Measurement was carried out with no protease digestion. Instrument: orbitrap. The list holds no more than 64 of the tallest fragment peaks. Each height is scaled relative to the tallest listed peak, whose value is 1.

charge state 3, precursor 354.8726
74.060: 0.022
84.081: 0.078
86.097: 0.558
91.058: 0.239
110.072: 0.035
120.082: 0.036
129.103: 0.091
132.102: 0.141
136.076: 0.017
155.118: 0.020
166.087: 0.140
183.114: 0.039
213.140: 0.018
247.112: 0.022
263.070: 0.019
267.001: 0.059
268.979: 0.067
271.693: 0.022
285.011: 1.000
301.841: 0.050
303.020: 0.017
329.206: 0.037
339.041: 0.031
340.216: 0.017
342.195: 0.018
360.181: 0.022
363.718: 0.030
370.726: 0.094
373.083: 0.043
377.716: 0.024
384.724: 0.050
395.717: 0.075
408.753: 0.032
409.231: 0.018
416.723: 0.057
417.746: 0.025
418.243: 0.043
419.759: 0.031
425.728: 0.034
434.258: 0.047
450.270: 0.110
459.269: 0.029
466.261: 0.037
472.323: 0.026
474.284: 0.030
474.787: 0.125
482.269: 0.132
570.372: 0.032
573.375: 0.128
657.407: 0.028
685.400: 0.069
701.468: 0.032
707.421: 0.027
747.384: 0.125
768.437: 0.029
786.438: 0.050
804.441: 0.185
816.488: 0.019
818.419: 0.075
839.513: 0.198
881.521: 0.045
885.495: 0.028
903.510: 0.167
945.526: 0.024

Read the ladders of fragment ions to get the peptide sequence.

The precursor has m/z 354.8726 and charge 3+, which gives a neutral mass of 1061.596 Da.

The y-ion series, read from the C-terminus, with a start of 19.018 (water plus a proton):
y1 132.102: +113.084 = L/I
y 472.323: +340.221 = a gap (residues unknown)
y 573.375: +101.052 = T
y 701.468: +128.093 = K
y 816.488: +115.020 = D
Delta (MH+ - last y): 246.12 = a gap that could be M(+15.99) + V

b ions: N-terminus first, starting mass one proton (1.007):
b2 247.112: +246.105 = a gap that could be M(+15.99) + V
b 747.384: +500.272 = a gap (residues unknown)
b 818.419: +71.035 = A
From the last b ion up to MH+ less water: 226.17 = perhaps L/I + L/I

Between the cleavages of b 747.384 and y 472.323, by the precursor mass: 156.10 = R
Between the cleavages of b 818.419 and y 132.102, by the precursor mass: 113.09 = L/I

Reading, N- to C-terminus: <246.105>DKTRALL (unresolved stretches are given as masses). Each L may be isoleucine.

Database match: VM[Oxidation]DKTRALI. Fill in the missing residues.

The gap of 246.105 is VM[Oxidation], calculated 246.104.
Total: 1061.590 Da calculated, 1061.596 Da from the precursor.

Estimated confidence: confident, 99%
Peak labels: 74.060 imm. T, 84.081 imm. K-NH3, 86.097 imm. L/I, 132.102 y1, 183.114 b2-CH4SO, 247.112 b2, 408.753 y7++, 450.270 y8-CH4SO++, 466.261 b8++, 472.323 y4, 482.269 y8++, 573.375 y5, 701.468 y6, 747.384 b6, 816.488 y7, 818.419 b7, 945.526 y8-H2O